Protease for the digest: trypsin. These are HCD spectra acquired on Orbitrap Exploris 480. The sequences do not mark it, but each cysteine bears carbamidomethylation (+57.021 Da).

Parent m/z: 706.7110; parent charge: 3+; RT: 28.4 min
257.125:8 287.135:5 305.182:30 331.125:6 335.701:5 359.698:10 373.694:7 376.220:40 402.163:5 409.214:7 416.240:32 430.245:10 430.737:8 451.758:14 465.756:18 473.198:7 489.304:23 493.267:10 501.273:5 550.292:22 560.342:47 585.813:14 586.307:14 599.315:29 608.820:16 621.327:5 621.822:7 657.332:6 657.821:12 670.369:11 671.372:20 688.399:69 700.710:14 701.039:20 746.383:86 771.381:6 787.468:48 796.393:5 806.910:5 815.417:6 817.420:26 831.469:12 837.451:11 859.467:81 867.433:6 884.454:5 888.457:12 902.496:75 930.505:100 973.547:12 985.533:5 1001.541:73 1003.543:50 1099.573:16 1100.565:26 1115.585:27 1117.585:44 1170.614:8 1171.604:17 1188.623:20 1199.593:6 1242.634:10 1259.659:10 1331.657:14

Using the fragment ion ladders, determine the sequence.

Converting the precursor at m/z 706.7110 (3+) to neutral mass gives 2117.111 Da.

y series, C-terminal end first, starting from the mass of water plus a proton (19.018):
y 305.182: +286.164 = an open gap
y 376.220: +71.038 = A
y 489.304: +113.084 = L/I
y 560.342: +71.038 = A
y 688.399: +128.057 = Q
y 787.468: +99.069 = V
y 902.496: +115.028 = D
y 1003.543: +101.047 = T
y 1117.585: +114.042 = N
y 1188.623: +71.038 = A
y 1259.659: +71.036 = A
Spacing between the final y ion and MH+: 858.46 = an open gap

b-ion ladder, read starting at the N-terminus, from a single proton (1.007):
b 599.315: +598.308 = an open gap
b 746.383: +147.068 = F
b 859.467: +113.084 = L/I
b 930.505: +71.038 = A
b 1001.541: +71.036 = A
b 1115.585: +114.044 = N
b 1331.657: +216.072 = a gap (could be D + T, or E + S, in either order)

The steps fix <gap 598.308>FLAANTDVQALA<gap 286.164>, where a mass stands for residues that they leave open. L = Leu or Ile.

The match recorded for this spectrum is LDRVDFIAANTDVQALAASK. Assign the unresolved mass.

LDRVD accounts for the 598.308 gap (calc. 598.307).
ASK accounts for the 286.164 gap (calc. 286.164).
Its calculated mass is 2117.112 Da, and the precursor gives 2117.111.

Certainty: 99%
Fragment assignments: 257.125 AAN internal | 287.135 ANT internal | 305.182 y3 | 331.125 NTD internal | 335.701 y7-H2O++ | 373.694 b6++ | 376.220 y4 | 402.163 ANTD internal | 465.756 b8++ | 489.304 y5 | 493.267 y10-H2O++ | 501.273 b9++ | 550.292 y11-H2O++ | 560.342 y6 | 585.813 y12-H2O++ | 586.307 y12-NH3++ | 599.315 b5 | 608.820 b11++ | 621.327 y13-H2O++ | 621.822 y13-NH3++ | 657.332 b12-H2O++ | 657.821 b12-NH3++ | 671.372 y7-NH3 | 688.399 y7 | 700.710 precursor-H2O+++ | 701.039 precursor-NH3+++ | 746.383 b6 | 771.381 b14-NH3++ | 787.468 y8 | 806.910 b15-NH3++ | 815.417 b15++ | 831.469 a7 | 859.467 b7 | 902.496 y9 | 930.505 b8 | 973.547 a9 | 985.533 y10-H2O | 1001.541 b9 | 1003.543 y10 | 1099.573 y11-H2O | 1100.565 y11-NH3 | 1115.585 b10 | 1117.585 y11 | 1170.614 y12-H2O | 1171.604 y12-NH3 | 1188.623 y12 | 1242.634 y13-NH3 | 1259.659 y13 | 1331.657 b12